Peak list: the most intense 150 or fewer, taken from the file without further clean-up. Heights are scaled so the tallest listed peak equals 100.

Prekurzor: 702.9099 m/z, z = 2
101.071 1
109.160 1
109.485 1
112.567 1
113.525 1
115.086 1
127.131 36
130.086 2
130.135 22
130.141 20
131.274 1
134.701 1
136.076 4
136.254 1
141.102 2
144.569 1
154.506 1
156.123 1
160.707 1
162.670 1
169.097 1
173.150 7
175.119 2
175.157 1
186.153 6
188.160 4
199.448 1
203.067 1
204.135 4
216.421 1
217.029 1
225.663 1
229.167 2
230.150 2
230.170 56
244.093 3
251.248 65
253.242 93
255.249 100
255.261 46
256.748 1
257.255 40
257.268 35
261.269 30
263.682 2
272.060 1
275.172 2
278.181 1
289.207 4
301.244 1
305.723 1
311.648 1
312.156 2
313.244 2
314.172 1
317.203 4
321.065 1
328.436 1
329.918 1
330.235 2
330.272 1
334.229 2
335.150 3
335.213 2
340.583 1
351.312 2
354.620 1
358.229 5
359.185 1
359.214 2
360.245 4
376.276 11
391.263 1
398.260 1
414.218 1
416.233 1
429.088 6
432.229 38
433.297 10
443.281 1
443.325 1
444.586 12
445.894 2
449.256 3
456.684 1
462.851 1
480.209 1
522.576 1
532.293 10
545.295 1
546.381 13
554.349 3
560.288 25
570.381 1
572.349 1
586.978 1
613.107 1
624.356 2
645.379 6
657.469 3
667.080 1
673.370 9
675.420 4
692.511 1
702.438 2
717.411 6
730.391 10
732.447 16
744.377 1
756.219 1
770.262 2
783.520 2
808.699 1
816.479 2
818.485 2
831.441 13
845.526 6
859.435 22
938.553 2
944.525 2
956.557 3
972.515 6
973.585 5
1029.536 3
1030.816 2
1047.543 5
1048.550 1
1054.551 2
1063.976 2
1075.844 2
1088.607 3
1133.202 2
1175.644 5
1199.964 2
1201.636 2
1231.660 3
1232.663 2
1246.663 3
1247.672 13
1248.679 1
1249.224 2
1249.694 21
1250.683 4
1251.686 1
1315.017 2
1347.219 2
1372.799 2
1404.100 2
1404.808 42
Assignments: immonium Q = 101.071, reporter = 127.131, reporter = 130.135, reporter = 130.141, cleaved tag = 230.170, a1 = 289.207, b1 = 317.203, y1 = 376.276, b2-H2O = 414.218, b2 = 432.229, y2 = 433.297, a3 = 532.293, y3 = 546.381, b3 = 560.288, a4 = 645.379, b4 = 673.370, y4 = 675.420, b5 = 730.391, y5 = 732.447, a6 = 831.441, y6 = 845.526, b6 = 859.435, a7 = 944.525, y7-NH3 = 956.557, b7 = 972.515, y7 = 973.585, b8 = 1029.536, y8 = 1088.607, precursor = 1404.808
Peptide call: (tmt)-SDQLGELGK(tmt)
Assignment confidence: 0.99
Next best: none in contention
Modified residues: a TMT 6/10/11-plex tag on the N-terminus and a TMT 6/10/11-plex tag on K9; Calculated monoisotopic mass: 1403.8026 Da; Precursor mass error: +1.9 ppm; Share of listed intensity explained: 38%; Cleavages seen: 8 of 8; Organism: Cyprinodon variegatus; Precursor neutral mass: 1403.805 Da; Termini: one end was not made by the enzyme; Order not fixed by the main ion series: none

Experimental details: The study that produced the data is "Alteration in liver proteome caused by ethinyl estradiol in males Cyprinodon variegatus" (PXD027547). Source organism: Cyprinodon variegatus. Recorded for this sample: run type: fraction series; material: liver; sex: male; TMT mix: 5 ethinyl estradiol 100 ng/L pools and 5 solvent control (DMSO) pools; time: 7 days exposure. Proteins were cut into peptides with trypsin. Note that the instrument was LTQ Orbitrap Elite.